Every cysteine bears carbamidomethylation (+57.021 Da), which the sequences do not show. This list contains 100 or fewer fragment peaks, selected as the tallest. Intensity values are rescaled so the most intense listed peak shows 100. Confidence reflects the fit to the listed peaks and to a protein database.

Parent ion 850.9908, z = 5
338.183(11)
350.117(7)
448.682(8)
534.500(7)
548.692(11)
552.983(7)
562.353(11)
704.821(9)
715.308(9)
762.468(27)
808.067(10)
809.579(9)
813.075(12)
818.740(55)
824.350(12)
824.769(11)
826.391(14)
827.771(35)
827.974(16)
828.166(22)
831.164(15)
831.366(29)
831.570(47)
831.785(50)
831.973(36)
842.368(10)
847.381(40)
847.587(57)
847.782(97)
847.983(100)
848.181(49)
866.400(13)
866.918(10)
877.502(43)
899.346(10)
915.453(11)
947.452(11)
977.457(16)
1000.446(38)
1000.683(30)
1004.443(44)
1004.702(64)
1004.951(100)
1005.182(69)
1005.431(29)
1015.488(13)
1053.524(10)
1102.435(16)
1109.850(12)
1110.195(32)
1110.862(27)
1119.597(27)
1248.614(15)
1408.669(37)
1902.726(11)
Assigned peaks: 562.353 (y(5)); 762.468 (y(7)); 877.502 (y(8)); 1119.597 (y(10)); 1248.614 (y(11)); 1408.669 (y(12)); 818.740 (y(21)^3); 1109.850 (y(29)^3); 338.183 (b(3)); 548.692 (b(9)^2); 899.346 (b(15)^2); 847.381 (p-H2O^5); 847.587 (p-NH3^5); 847.782 (p-NH3^5 isotope); 847.983 (p-NH3^5 2nd isotope); 848.181 (p-NH3^5 3rd isotope)
Suggested sequence: VHTECCHGDLLECADDRADLAKYICENQDSISSKLK (0.90)
Mods: only the fixed ones | Formula: C174H280N52O64S4 | Calculated monoisotopic mass: 4249.9137 Da | Precursor mass error: +0.9 ppm | Share of listed intensity explained: 40% | Backbone bonds with an ion: 10 of 35 | Organism: Homo sapiens | Neutral mass: 4249.918 Da | Residues the ladder does not order: V1-T3, E4-H7, G8-D9, L10-D15, D16-I24, N27-Q28, S30-I31, S32-K36

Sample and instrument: Material from Homo sapiens was analysed. Sample details: material: urine; method: MStern blot, Q Exactive, 75 min gradient, DDA. Protease for the digest: trypsin. Fragmentation was carried out by HCD.